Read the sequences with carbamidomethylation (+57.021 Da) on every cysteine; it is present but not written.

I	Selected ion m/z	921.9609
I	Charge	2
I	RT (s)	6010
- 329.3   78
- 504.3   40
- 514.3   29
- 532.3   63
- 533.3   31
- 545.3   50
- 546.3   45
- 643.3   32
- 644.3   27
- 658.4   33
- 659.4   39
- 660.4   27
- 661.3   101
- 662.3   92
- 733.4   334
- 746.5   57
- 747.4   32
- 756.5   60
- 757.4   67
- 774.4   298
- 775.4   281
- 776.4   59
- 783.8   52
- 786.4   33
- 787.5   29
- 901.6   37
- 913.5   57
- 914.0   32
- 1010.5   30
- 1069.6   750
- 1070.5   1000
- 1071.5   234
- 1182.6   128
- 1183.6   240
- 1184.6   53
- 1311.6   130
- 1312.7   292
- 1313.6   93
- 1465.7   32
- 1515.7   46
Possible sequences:
1. FLDGVELPADQLTDGPR (0.99)
PTMs: none | Error: -4.7 ppm | Explained intensity: 39% | Cleavages seen: 8 of 16 | From protein: Tryptophan synthase beta chain-like PALP domain-containing protein (AB1Y20_001679, A0AB34KC13) | Location: 286-302 | Observed mass: 1841.907 Da
Fragment matches: 329.3 (y3) | 504.3 (a5) | 514.3 (b5-18) | 532.3 (b5) | 545.3 (y5) | 643.3 (b6-18) | 658.4 (y6) | 661.3 (b6) | 746.5 (a7) | 756.5 (b7-18) | 757.4 (b7-17) | 774.4 (b7) | 786.4 (y7) | 901.6 (y8) | 1069.6 (y10) | 1182.6 (y11) | 1311.6 (y12)

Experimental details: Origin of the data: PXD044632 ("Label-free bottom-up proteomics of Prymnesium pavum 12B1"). Source organism: Prymnesium parvum. Sample conditions: strain: 12B1; material: lyophilized cell pellet; extract: tryptic peptides (urea/SDS lysate). The digestion used trypsin. Instrument and fragmentation method: Orbitrap Fusion, CID. The fragment scans are low resolution (about ±0.5 m/z).